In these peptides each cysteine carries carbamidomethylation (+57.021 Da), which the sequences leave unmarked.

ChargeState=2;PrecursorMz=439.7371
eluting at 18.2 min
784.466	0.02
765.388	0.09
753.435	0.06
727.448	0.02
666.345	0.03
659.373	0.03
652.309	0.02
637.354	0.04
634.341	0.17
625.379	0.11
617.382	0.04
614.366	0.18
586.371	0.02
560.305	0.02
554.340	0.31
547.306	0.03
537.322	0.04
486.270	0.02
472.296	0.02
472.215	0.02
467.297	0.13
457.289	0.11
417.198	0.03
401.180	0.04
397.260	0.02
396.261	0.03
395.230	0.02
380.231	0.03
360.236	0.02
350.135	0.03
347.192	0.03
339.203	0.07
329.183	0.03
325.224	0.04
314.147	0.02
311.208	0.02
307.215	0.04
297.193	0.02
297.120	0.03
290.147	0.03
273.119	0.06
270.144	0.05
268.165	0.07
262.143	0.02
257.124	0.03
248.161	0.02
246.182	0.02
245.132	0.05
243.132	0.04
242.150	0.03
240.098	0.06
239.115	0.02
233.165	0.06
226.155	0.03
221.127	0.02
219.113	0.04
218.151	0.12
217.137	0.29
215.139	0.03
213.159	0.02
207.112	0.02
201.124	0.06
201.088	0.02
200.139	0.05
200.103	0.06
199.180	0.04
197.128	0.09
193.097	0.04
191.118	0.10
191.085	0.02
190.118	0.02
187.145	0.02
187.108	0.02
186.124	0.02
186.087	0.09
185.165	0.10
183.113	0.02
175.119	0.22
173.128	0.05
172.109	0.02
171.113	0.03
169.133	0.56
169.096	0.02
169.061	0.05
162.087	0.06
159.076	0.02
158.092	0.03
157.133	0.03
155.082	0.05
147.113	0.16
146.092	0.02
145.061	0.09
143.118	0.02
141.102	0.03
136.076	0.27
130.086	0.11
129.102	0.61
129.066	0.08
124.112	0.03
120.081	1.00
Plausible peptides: {"LMSSLEAK": "low", "IMSSLEAK": "low"}
These differ only by I and L, which have the same mass.
Measured neutral mass: 877.460 Da
Fragment matches (best match): 129.102 is y1-H2O, 130.086 is y1-NH3, 147.113 is y1, 200.139 is y2-H2O, 201.124 is y2-NH3, 217.137 is a2, 218.151 is y2, 245.132 is b2, 329.183 is y3-H2O, 347.192 is y3, 547.306 is y5, 634.341 is y6, 765.388 is y7
Likely interfering peptide: KPVAAFISGQQAPPGKR (4+, m/z 438.75): 175.119 is y1, 226.155 is b2, 325.224 is b3, 360.236 is y3, 396.261 is b4, 457.289 is y4, 467.297 is b5, 554.340 is y5, 614.366 is b6, 625.379 is y6, 727.448 is b7, 753.435 is y7

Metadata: The protease here was trypsin. Data were collected with HCD fragmentation on Q Exactive HF.